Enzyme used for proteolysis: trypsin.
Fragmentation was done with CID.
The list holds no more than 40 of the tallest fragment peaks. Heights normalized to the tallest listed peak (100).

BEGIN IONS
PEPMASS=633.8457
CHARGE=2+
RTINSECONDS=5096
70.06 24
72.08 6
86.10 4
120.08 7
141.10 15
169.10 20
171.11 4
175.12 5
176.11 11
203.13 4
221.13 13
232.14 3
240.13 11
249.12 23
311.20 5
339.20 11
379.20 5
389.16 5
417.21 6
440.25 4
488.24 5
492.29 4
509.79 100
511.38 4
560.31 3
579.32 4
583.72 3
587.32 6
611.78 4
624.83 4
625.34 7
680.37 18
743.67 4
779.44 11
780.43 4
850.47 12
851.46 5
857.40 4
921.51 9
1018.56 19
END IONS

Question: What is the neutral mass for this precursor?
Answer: Result 1265.677 Da; calc: (m/z − 1.00728) × 2.

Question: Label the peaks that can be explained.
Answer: 175.12 [y_1 +R]; 232.14 [y_2 +G]; 379.20 [y_3 +F]; 492.29 [y_4 +L]; 579.32 [y_5 +S]; 680.37 [y_6 +T]; 779.44 [y_7 +V]; 850.47 [y_8 +A]; 921.51 [y_9 +A]; 1018.56 [y_10 +P]; 509.79 [y_10^2+]; 560.31 [y_11^2+ +T]; 249.12 [b_2 +FT]; 417.21 [b_4 +PA]; 488.24 [b_5 +A]; 587.32 [b_6 +V]; 221.13 [a_2]; 624.83 [precursor-H2O^2+]; 625.34 [precursor-NH3^2+]; 141.10 [int(PA-CO)]; 169.10 [int(PA)]; 171.11 [int(AV)]; 240.13 [int(PAA)]; 339.20 [int(PAAV)]; 440.25 [int(PAAVT)]; 70.06 [Imm-P]; 72.08 [Imm-V]; 86.10 [Imm-L/I]; 120.08 [Imm-F]

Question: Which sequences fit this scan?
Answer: FTPAAVTSLFGR
Probability: 0.99

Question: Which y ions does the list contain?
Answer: y1, y2, y3, y4, y5, y6, y7, y8, y9, y10 and y11.